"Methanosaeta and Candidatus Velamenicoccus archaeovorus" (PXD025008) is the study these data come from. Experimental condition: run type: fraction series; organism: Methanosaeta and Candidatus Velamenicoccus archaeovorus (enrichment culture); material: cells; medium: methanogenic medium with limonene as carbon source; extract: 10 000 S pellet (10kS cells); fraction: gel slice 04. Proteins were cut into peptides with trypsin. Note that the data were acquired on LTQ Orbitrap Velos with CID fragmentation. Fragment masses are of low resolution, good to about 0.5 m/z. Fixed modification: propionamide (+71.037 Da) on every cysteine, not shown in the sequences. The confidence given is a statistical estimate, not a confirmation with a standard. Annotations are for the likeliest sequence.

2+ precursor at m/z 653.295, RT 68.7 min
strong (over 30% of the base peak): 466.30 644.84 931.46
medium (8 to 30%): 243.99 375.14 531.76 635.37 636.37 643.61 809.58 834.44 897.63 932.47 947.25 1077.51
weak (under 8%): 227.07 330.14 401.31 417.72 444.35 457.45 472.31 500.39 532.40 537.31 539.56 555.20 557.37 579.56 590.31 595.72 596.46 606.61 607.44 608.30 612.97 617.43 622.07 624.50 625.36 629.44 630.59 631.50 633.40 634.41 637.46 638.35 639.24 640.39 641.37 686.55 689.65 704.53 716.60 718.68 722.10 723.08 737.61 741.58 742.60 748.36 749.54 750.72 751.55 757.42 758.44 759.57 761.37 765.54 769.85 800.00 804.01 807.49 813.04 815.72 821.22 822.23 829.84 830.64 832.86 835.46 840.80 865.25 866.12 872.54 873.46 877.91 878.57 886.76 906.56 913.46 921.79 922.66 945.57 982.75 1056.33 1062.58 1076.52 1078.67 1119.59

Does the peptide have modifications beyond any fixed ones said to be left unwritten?
No modification to report.

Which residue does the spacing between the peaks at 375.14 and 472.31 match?
The peaks are 97.17 apart, matching proline (P) with residue mass 97.05.

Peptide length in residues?
Length: 10 residues.

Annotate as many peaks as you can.
y7++ (466.30), y7 (931.46), y7 13C (932.47), y6 (834.44), y8++ (531.76), b2 (243.99), b3 (375.14), y4 (590.31), y6 13C (835.46), y9 (1119.59), y8 (1062.58), y7-H2O (913.46), b4 (472.31)

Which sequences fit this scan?
WGMPPFNWDR
Confidence: 99%

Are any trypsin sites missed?
No, none.

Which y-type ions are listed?
y4, y6, y7, y8 and y9.